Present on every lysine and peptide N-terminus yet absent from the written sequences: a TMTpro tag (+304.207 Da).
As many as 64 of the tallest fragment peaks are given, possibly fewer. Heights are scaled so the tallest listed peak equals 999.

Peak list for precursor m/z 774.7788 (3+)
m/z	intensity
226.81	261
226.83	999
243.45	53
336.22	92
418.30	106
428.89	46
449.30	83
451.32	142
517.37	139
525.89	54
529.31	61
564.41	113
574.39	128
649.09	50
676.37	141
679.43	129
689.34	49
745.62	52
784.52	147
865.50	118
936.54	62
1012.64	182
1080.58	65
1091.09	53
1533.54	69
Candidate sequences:
#1 LVGPLIDVMGSAGEDLK, very high
Modified residues: only the fixed ones
Formula: C91[13C]14H178N20[15N]4O31S
Monoisotopic mass: 2321.3162 Da
Mass error: -0.7 ppm
Bonds covered: 11 of 16
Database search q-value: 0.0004
Fragment matches:
418.30  b1
451.32  y1
517.37  b2
564.41  y2
574.39  b3
679.43  y3
784.52  b5
865.50  y5
936.54  y6
1012.64  b7
1080.58  y8

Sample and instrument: The digestion used trypsin. MS instrument: Orbitrap Fusion Lumos.